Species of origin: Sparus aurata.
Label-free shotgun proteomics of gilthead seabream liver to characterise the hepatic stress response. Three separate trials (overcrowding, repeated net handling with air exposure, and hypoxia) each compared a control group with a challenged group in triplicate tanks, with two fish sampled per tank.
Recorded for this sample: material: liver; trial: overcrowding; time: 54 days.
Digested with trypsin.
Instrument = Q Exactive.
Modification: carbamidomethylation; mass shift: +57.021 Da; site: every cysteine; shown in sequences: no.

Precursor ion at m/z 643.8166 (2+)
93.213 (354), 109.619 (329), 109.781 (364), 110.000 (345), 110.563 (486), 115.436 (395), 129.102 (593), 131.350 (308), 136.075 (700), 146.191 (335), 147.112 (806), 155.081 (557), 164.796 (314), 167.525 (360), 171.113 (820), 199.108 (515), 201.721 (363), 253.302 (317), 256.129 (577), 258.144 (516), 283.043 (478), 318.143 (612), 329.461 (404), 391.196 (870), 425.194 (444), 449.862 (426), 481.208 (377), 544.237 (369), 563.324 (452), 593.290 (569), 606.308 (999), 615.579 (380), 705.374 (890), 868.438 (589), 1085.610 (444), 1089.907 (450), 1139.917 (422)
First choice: TPGYYVTSAAEK
Estimated confidence: firm, 99%
Modified residues: none
Chemical formula: C58H87N13O20
Precursor error: -0.3 ppm
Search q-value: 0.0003
Organism: Sparus aurata
Neutral mass: 1285.619 Da
Fragment assignments: y1-H2O (129.102), Imm-Y (136.075), y1 (147.112), a2 (171.113), b2 (199.108), b3 (256.129), y2-H2O (258.144), internal PGY (318.143), internal PGYY (481.208), y11^2 (593.290), y6 (606.308), y7 (705.374), y8 (868.438)